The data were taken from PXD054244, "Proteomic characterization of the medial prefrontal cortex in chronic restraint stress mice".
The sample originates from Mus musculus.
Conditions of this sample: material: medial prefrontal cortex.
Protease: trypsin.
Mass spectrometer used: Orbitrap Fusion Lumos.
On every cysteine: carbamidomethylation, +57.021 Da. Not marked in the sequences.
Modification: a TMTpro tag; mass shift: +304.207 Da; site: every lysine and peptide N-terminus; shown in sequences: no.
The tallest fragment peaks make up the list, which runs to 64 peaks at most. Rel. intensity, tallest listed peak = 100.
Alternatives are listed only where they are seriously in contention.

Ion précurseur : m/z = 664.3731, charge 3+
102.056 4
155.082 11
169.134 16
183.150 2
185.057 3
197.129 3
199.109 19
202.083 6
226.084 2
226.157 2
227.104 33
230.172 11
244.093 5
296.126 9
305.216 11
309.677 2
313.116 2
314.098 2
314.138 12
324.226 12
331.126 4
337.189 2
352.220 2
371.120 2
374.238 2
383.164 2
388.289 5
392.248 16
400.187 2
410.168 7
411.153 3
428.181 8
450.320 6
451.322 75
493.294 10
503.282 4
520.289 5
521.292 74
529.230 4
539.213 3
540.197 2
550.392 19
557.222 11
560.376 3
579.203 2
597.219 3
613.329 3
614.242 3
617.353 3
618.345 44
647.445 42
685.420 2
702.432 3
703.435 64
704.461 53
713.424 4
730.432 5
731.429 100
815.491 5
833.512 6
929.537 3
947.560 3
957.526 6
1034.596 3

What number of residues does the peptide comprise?
A total of 13 residues.

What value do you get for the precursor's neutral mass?
1990.097 Da, i.e. (m/z − 1.00728) × 3.

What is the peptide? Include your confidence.
- SEPIPESNEGPVK, probability 0.99

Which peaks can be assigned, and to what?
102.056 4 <imm E>
155.082 11 <int(GP)>
169.134 16 <int(PV-28)>
183.150 2 <?>
185.057 3 <?>
197.129 3 <int(PV)>
199.109 19 <int(EP-28)>
202.083 6 <int(SN)>
226.084 2 <int(NE-18)>
226.157 2 <?>
227.104 33 <int(EP)>
230.172 11 <?>
244.093 5 <int(NE)>
296.126 9 <int(PES-18)>
305.216 11 <tag ion>
309.677 2 <?>
313.116 2 <int(ESN-18)>
314.098 2 <?>
314.138 12 <int(PES)>
324.226 12 <y3^2>
331.126 4 <int(ESN)>
337.189 2 <?>
352.220 2 <?>
371.120 2 <?>
374.238 2 <?>
383.164 2 <?>
388.289 5 <?>
392.248 16 <b1>
400.187 2 <?>
410.168 7 <?>
411.153 3 <?>
428.181 8 <int(PESN)>
450.320 6 <?>
451.322 75 <y1>
493.294 10 <a2>
503.282 4 <b2-18>
520.289 5 <?>
521.292 74 <b2>
529.230 4 <?>
539.213 3 <?>
540.197 2 <?>
550.392 19 <y2>
557.222 11 <int(PESNE)>
560.376 3 <?>
579.203 2 <?>
597.219 3 <?>
613.329 3 <?>
614.242 3 <int(PESNEG)>
617.353 3 <?>
618.345 44 <b3>
647.445 42 <y3>
685.420 2 <?>
702.432 3 <?>
703.435 64 <a4>
704.461 53 <y4>
713.424 4 <b4-18>
730.432 5 <?>
731.429 100 <b4>
815.491 5 <y5-18>
833.512 6 <y5>
929.537 3 <y6-18>
947.560 3 <y6>
957.526 6 <b6>
1034.596 3 <?>